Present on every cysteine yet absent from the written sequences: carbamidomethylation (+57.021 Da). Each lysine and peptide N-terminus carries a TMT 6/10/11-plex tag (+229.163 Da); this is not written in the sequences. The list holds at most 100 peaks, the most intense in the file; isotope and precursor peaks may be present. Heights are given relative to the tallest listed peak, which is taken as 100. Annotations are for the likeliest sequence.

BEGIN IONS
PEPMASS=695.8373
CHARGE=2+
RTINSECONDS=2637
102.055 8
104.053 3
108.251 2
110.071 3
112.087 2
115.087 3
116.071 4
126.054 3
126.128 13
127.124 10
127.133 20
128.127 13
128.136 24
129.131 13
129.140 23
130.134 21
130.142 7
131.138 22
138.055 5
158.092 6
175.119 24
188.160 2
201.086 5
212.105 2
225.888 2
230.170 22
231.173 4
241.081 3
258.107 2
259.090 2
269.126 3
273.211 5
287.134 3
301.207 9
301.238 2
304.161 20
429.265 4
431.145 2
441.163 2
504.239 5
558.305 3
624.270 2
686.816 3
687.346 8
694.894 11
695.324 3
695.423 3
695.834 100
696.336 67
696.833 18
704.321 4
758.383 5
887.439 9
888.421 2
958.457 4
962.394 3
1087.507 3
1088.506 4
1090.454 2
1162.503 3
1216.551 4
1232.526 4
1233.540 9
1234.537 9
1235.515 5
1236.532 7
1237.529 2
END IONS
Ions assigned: 102.055 (E immonium), 112.087 (R-NH3 immonium), 126.128 (reporter ion), 127.124 (reporter ion), 127.133 (reporter ion), 128.127 (reporter ion), 128.136 (reporter ion), 129.131 (reporter ion), 129.140 (reporter ion), 130.134 (reporter ion), 130.142 (reporter ion), 131.138 (reporter ion), 158.092 (y1-NH3), 175.119 (y1), 201.086 (int(EA)), 230.170 (tag ion), 231.173 (tag ion isotope), 241.081 (int(EE-H2O)), 258.107 (int(QE)), 259.090 (int(EE)), 273.211 (a1), 287.134 (y2-NH3), 301.207 (b1), 304.161 (y2), 429.265 (b2), 504.239 (y4), 558.305 (b3), 686.816 (parent-H2O++), 687.346 (b4), 695.834 (parent++), 696.336 (parent++ isotope), 696.833 (parent++ 2nd isotope), 704.321 (y6), 758.383 (b5), 887.439 (b6), 958.457 (b7), 962.394 (y8), 1087.507 (b8), 1088.506 (b8 isotope), 1090.454 (y9), 1216.551 (b9)
What it could be:
1. AQEEAEAEER (high, 99%)
PTMs: only the fixed ones; Monoisotopic mass: 1389.6575 Da; Matched intensity: 84%; Bond coverage: 9 of 9

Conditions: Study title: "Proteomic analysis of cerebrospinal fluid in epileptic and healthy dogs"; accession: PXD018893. The biological source of the sample is Canis lupus familiaris. Sample conditions: material: cerebrospinal fluid. Proteolysis: trypsin. What were the spectra measured on? Q Exactive Plus.